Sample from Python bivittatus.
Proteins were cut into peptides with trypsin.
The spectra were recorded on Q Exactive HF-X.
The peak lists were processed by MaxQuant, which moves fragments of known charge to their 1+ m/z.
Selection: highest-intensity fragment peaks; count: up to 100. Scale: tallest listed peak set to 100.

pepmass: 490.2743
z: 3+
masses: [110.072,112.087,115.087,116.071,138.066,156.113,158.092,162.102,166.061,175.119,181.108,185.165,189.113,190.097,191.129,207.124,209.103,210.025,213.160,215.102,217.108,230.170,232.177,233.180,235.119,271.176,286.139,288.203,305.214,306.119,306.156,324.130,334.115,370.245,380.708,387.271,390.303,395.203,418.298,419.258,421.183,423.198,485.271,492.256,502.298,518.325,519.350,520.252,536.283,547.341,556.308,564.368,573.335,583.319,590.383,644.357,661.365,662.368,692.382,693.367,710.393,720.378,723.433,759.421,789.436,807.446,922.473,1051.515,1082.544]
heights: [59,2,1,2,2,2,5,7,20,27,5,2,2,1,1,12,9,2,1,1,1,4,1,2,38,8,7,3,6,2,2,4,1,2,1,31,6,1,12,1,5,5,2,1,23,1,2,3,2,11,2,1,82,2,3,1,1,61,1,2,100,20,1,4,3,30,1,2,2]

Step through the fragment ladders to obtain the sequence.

The precursor at m/z 490.2743, charge 3+, has a neutral mass of 1467.801 Da.

Stepping through the y ions from the C-terminus, beginning from water plus a proton (19.018):
y1 175.119: +156.101 = R
y2 288.203: +113.084 = L/I
y3 387.271: +99.068 = V
y4 502.298: +115.027 = D
y5 573.335: +71.037 = A
y6 710.393: +137.058 = H
y7 807.446: +97.053 = P
y8 922.473: +115.027 = D
y9 1051.515: +129.042 = E
The gap from the last y ion to the whole peptide (MH+) is 417.29, which corresponds to L/I with the terminal +304.21

For the b series, read from the N-terminus and start from a proton (1.007):
b1 418.298: +417.291 = L/I with the terminal +304.21
b2 547.341: +129.043 = E
b3 662.368: +115.027 = D
b4 759.421: +97.053 = P
b(n) 1082.544: +323.123 = a gap that fits H + W (order open)
From the last b ion to the whole peptide (MH+ - H2O): 368.25 = residues left unassigned

(+304.21)-LEDPHADVIR is the matched peptide, and its calculated mass is 1467.801 Da. The masses do not tell L from I, so that choice is not read from the ladders.

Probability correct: 99%
Annotation:
175.119 → y1
288.203 → y2
387.271 → y3
502.298 → y4
573.335 → y5
710.393 → y6
807.446 → y7
922.473 → y8
1051.515 → y9
418.298 → b1
547.341 → b2
662.368 → b3
759.421 → b4
1082.544 → b7
158.092 → y1-NH3
271.176 → y2-NH3
370.245 → y3-NH3
485.271 → y4-NH3
556.308 → y5-NH3
692.382 → y6-H2O
693.367 → y6-NH3
789.436 → y7-H2O
644.357 → b3-H2O
390.303 → a1
519.350 → a2
181.108 → int HA-CO
185.165 → int VI-CO
207.124 → int PH-CO
209.103 → int HA
213.160 → int VI
215.102 → int DV
235.119 → int PH
286.139 → int ADV
306.156 → int PHA
324.130 → int HAD
421.183 → int DPHA
423.198 → int HADV
520.252 → int PHADV
110.072 → imm H
112.087 → imm R-NH3
305.214 → whole tag